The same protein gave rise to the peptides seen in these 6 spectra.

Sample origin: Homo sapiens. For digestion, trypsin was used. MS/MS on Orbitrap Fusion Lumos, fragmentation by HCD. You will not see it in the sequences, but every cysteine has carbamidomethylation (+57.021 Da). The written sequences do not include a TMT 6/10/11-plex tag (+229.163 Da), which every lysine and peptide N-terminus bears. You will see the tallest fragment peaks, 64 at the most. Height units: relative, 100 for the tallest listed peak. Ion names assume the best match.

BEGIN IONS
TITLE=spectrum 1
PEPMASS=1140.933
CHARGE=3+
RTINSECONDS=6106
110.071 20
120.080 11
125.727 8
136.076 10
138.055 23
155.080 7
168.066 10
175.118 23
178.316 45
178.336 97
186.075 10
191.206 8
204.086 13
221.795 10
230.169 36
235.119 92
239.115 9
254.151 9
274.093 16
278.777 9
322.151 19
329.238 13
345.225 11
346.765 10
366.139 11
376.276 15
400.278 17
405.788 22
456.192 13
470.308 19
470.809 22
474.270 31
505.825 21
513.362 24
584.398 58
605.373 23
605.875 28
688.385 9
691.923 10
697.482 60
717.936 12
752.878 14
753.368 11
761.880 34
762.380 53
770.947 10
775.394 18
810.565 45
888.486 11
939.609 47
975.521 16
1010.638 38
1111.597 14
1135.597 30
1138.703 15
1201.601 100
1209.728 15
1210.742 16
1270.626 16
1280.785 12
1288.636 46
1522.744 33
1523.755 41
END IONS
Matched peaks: 175.118 y1, 345.225 y3, 474.270 y4, 775.394 y7, 888.486 y8, 975.521 y9, 1201.601 y11, 1288.636 y12, 1522.744 y14, 761.880 y14^2, 329.238 b1, 400.278 b2, 513.362 b3, 584.398 b4, 697.482 b5, 810.565 b6, 939.609 b7, 1010.638 b8, 1138.703 b9, 1209.728 b10, 1280.785 b11, 1270.626 y12-H2O, 752.878 y14-H2O^2, 753.368 y14-NH3^2, 235.119 int. PH, 322.151 int. PHS, 110.071 imm. H, 230.169 tag ion, 762.380 y14^2 13C, 1210.742 b10 13C, 1523.755 y14 13C
Hits:
1. VALALLEAQAATGTIMDPHSPESLSVDEAVR 99%

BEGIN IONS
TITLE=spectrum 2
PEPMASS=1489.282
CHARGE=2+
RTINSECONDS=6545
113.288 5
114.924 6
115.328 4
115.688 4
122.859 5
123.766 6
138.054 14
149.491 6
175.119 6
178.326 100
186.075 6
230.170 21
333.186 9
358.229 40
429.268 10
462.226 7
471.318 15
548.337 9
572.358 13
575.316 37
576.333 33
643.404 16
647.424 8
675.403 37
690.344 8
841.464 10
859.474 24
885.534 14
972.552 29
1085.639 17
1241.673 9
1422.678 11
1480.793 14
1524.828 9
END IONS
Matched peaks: 175.119 y1, 333.186 y3, 462.226 y4, 575.316 y5, 690.344 y6, 358.229 b1, 471.318 b2, 572.358 b3, 643.404 b4, 859.474 b6, 972.552 b7, 1085.639 b8, 841.464 b6-H2O, 1241.673 b10-H2O, 1480.793 parent-NH3^2, 230.170 tag ion
Hits:
1. QITASELLSSAIITEEMLQDLETGR 99%

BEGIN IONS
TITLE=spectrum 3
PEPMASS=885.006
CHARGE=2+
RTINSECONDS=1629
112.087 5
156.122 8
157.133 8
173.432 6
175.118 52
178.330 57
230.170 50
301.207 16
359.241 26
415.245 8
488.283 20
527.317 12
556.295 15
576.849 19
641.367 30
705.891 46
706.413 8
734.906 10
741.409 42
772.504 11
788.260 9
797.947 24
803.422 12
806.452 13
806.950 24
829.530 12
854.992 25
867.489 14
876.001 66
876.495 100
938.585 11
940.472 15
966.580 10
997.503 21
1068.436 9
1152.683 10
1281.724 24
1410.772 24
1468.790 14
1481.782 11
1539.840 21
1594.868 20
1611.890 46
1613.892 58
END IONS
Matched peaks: 175.118 y1, 359.241 y3, 488.283 y4, 803.422 y7, 940.472 y8, 997.503 y9, 1468.790 y11, 734.906 y11^2, 301.207 b1, 415.245 b2, 772.504 b3, 829.530 b4, 966.580 b5, 527.317 b6^2, 1152.683 b7, 576.849 b7^2, 1281.724 b8, 641.367 b8^2, 1410.772 b9, 705.891 b9^2, 1481.782 b10, 741.409 b10^2, 1594.868 b11, 797.947 b11^2, 938.585 a5, 876.001 parent-H2O^2, 876.495 parent-NH3^2, 112.087 imm. R-NH3, 230.170 tag ion
Hits:
1. ANKGHSVEEALR 99%

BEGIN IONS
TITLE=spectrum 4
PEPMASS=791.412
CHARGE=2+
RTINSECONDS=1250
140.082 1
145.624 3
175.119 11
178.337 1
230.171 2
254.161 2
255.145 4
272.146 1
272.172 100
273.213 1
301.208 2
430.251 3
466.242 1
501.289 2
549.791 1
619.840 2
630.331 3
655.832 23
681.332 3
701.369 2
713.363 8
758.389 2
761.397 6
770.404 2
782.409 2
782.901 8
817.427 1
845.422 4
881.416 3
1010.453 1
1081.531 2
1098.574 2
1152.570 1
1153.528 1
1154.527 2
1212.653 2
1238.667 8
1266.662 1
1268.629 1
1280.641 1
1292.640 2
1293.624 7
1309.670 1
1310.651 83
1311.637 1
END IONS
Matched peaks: 175.119 y1, 272.172 y2, 1081.531 y10, 1152.570 y11, 301.208 b1, 430.251 b2, 501.289 b3, 630.331 b4, 701.369 b5, 758.389 b6, 845.422 b7, 1098.574 b9, 549.791 b9^2, 1310.651 b11, 655.832 b11^2, 254.161 y2-H2O, 255.145 y2-NH3, 466.242 y4-H2O, 1292.640 b11-H2O, 1293.624 b11-NH3, 273.213 a1, 817.427 a7, 782.409 parent-H2O^2, 782.901 parent-NH3^2, 230.171 tag ion
Hits:
1. AEAEAGSPRPDPR 99%

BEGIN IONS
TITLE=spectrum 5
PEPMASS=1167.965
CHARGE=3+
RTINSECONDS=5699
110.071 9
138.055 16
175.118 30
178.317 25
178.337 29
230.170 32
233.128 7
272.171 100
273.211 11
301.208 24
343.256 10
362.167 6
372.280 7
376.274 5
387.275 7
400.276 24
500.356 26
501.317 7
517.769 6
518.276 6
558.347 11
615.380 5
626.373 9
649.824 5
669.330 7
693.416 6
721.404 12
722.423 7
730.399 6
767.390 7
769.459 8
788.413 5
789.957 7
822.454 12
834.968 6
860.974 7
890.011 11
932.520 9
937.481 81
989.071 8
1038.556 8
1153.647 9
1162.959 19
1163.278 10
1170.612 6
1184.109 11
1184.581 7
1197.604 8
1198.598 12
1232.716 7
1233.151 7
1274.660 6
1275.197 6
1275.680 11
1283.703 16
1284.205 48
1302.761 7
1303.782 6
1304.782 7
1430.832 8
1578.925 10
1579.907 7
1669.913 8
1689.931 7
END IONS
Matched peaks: 175.118 y1, 387.275 y3, 500.356 y4, 615.380 y5, 1302.761 y9, 1430.832 y10, 301.208 b1, 400.276 b2, 501.317 b3, 558.347 b4, 721.404 b5, 822.454 b6, 937.481 b7, 1197.604 b9, 273.211 a1, 372.280 a2, 693.416 a5, 230.170 tag ion
Hits:
1. AVTGYTDPYTGQQISLFQAMQKDLIVR 99%

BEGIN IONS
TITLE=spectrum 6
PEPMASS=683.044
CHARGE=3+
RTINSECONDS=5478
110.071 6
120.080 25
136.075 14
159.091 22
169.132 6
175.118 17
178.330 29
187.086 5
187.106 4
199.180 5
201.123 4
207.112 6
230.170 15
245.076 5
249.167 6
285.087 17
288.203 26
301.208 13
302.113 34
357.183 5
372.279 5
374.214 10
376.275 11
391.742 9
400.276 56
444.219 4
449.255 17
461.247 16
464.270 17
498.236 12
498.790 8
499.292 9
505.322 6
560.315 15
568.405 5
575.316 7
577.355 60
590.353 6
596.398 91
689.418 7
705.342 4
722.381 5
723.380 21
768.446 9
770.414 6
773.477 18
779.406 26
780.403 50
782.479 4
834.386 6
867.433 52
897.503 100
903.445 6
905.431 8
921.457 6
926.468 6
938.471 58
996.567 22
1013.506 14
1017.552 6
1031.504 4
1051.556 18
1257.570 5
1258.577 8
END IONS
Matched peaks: 175.118 y1, 374.214 y4, 461.247 y5, 560.315 y6, 723.380 y7, 780.403 y8, 867.433 y9, 938.471 y10, 1051.556 y11, 301.208 b1, 400.276 b2, 596.398 b4, 782.479 b5, 897.503 b6, 996.567 b7, 444.219 y5-NH3, 372.279 a2, 568.405 a4, 187.106 int. VS, 302.113 int. WD, 498.236 int. PVWD, 136.075 imm. Y, 159.091 imm. W, 230.170 tag ion
Hits:
1. AVPVWDVLASGYVSGAAR 99%

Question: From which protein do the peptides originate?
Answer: Epiplakin (EPPK1, P58107).